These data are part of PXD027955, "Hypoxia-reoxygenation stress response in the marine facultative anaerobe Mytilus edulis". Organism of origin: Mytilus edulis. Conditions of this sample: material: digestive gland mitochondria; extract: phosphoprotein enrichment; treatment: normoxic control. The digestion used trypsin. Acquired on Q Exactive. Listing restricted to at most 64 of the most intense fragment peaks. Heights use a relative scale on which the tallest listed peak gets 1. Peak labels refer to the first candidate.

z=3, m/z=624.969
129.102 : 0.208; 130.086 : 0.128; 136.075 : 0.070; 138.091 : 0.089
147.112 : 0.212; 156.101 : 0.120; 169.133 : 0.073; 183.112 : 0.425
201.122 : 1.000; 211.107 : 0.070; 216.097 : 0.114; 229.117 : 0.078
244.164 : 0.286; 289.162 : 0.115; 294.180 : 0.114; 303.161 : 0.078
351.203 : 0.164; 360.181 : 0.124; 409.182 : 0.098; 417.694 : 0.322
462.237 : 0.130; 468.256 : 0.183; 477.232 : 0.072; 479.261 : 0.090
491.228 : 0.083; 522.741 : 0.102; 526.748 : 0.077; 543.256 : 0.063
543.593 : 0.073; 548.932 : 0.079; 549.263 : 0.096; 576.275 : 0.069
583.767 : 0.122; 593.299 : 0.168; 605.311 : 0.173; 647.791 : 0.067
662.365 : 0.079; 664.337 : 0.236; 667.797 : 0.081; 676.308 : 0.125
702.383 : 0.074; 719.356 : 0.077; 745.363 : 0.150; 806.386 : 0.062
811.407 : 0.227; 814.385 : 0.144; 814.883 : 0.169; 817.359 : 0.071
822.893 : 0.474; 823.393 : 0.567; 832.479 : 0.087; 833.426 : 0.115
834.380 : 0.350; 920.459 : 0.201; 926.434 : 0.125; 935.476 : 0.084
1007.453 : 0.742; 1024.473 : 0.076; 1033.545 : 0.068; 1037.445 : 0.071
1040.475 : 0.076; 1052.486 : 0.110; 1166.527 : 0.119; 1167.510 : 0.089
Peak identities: 129.102 (y1-18); 130.086 (y1-17); 147.112 (y1); 201.122 (a2); 211.107 (b2-18); 229.117 (b2); 294.180 (y2); 351.203 (y3); 462.237 (y4-17); 468.256 (internal-PVRD); 479.261 (y4); 522.741 (b9-18(2+)); 548.932 (y14(3+)); 549.263 (y14(3+) iso1); 576.275 (y5-17); 593.299 (y5); 605.311 (internal-PVRDH); 664.337 (y6); 719.356 (internal-PVRDHN); 811.407 (y7); 814.385 (y14-17(2+)); 814.883 (y14-17(2+) iso1); 822.893 (y14(2+)); 823.393 (y14(2+) iso1); 833.426 (b7); 926.434 (y8); 1040.475 (y9)
Shortlist:
1) EVPVRDHNDFANQGFK (very strong)
Organism: Mytilus edulis